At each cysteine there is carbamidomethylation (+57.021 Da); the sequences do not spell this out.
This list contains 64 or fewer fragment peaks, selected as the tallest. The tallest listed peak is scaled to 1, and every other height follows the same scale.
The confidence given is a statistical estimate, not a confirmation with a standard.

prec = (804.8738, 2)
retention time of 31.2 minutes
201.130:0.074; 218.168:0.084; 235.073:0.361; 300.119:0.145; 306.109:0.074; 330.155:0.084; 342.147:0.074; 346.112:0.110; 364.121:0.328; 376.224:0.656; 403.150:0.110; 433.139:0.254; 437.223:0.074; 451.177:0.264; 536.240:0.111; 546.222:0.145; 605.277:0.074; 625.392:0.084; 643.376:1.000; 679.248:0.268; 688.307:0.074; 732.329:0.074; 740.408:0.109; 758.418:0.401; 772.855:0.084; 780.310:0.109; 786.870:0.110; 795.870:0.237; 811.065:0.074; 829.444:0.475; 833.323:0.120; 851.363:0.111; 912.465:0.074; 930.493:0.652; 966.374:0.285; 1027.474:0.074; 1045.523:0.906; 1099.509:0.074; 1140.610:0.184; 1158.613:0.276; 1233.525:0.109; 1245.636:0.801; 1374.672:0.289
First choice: M[+15.9949]SESLDTADPAVTGAK [0.99]
Modified residues: oxidation on M1
Formula: C65H109N17O28S
Calculated mass: 1607.7349 Da
Precursor error: -1.1 ppm
Matched intensity: 83%
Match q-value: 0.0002
Protein: Ras-related protein Rab-3A (Rab3a, P63011)
Location: 187-202
Measured neutral mass: 1607.733 Da
Ions assigned:
m/z 235.073: b(2)
m/z 300.119: b(3)-CH4SO
m/z 346.112: b(3)-H2O
m/z 364.121: b(3)
m/z 376.224: y(4)
m/z 403.150: internal-DTAD
m/z 433.139: b(4)-H2O
m/z 546.222: b(5)-H2O
m/z 643.376: y(7)
m/z 679.248: b(6)
m/z 740.408: y(8)-H2O
m/z 758.418: y(8)
m/z 780.310: b(7)
m/z 795.870: precursor-H2O^2
m/z 829.444: y(9)
m/z 833.323: b(8)-H2O
m/z 912.465: y(10)-H2O
m/z 930.493: y(10)
m/z 966.374: b(9)
m/z 1045.523: y(11)
m/z 1140.610: y(12)-H2O
m/z 1158.613: y(12)
m/z 1233.525: b(12)
m/z 1245.636: y(13)
m/z 1374.672: y(14)

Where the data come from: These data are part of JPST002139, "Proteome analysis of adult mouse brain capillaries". The sample derives from Mus musculus. The study sets up a method to isolate brain capillaries from a single mouse brain for proteomic analysis of the blood-brain barrier. This deposit holds the adult mouse data: brain capillary fractions and whole brain lysates, later compared with neonatal capillary fractions. The sample: time: adult. The peptides come from proteins digested with trypsin. Run on TripleTOF 5600.